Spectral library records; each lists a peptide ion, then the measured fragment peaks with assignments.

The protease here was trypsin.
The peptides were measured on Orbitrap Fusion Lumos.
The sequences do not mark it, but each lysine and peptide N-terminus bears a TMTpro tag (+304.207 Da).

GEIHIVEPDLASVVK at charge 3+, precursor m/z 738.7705
• 1322.729 — 13
• 1319.726 — 12
• 1318.717 — 12
• 1316.714 — 12
• 1135.569 — 10
• 1132.685 — 10 (y(8))
• 1082.617 — 8 (b(7))
• 1081.662 — 6
• 1071.579 — 5
• 1058.623 — 7
• 1007.513 — 15
• 982.587 — 25
• 953.576 — 5 (b(6))
• 943.517 — 5
• 925.569 — 8
• 878.472 — 14
• 854.504 — 6 (b(5))
• 807.526 — 8 (y(5))
• 804.477 — 5
• 778.497 — 21
• 764.429 — 23
• 741.421 — 20 (b(4))
• 736.489 — 17 (y(4))
• 707.407 — 20
• 663.472 — 20
• 649.457 — 5 (y(3))
• 647.851 — 10 (b(9)(2+))
• 636.369 — 36
• 635.367 — 4
• 617.824 — 14
• 608.816 — 6
• 604.361 — 43 (b(3))
• 572.372 — 5
• 559.779 — 9
• 550.387 — 70 (y(2))
• 549.385 — 6
• 541.811 — 20 (b(7)(2+))
• 504.259 — 56
• 503.763 — 8
• 495.255 — 7
• 491.277 — 17 (b(2))
• 489.335 — 20
• 477.289 — 14 (b(6)(2+))
• 472.261 — 7
• 451.319 — 100 (y(1))
• 427.756 — 27 (b(5)(2+))
• 417.229 — 7
• 382.717 — 8
• 376.251 — 12
• 372.149 — 9
• 371.214 — 80 (b(4)(2+))
• 357.216 — 12
• 354.207 — 12
• 326.170 — 7 (VEP internal)
• 320.124 — 7
• 318.688 — 24
• 244.093 — 5
• 230.170 — 8
• 226.829 — 17
• 226.813 — 17
• 213.087 — 5 (PD internal)
• 175.119 — 5
• 136.075 — 4
• 110.071 — 19 (imm H)
Estimated probability: 99%

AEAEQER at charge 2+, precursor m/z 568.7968
• 1156.167 — 2
• 1005.453 — 8
• 1004.450 — 5
• 1003.442 — 3
• 980.463 — 21
• 976.450 — 100
• 975.450 — 84
• 962.463 — 5
• 958.425 — 20
• 904.418 — 6
• 886.389 — 2
• 833.432 — 5 (b(5))
• 832.377 — 4
• 805.444 — 2
• 761.341 — 3 (y(6))
• 745.387 — 2
• 705.375 — 17 (b(4))
• 677.380 — 2 (a(4))
• 632.299 — 15 (y(5))
• 620.534 — 1
• 576.331 — 12 (b(3))
• 561.263 — 1 (y(4))
• 559.789 — 2 (p-H2O(2+))
• 558.323 — 1 (b(3)-H2O)
• 548.338 — 2 (a(3))
• 505.294 — 12 (b(2))
• 477.301 — 1 (a(2))
• 477.055 — 2
• 432.220 — 15 (y(3))
• 415.194 — 3 (y(3)-NH3)
• 414.211 — 2 (y(3)-H2O)
• 398.168 — 2
• 397.183 — 2
• 376.251 — 5 (b(1))
• 345.154 — 1
• 312.118 — 2
• 305.214 — 1 (whole tag)
• 304.161 — 2 (y(2))
• 287.135 — 3 (y(2)-NH3)
• 279.479 — 1
• 269.124 — 3
• 258.109 — 2
• 240.099 — 2
• 233.180 — 3
• 227.377 — 1
• 226.822 — 13
• 203.894 — 1
• 175.119 — 16 (y(1))
• 158.092 — 3 (y(1)-NH3)
Estimated probability: 99%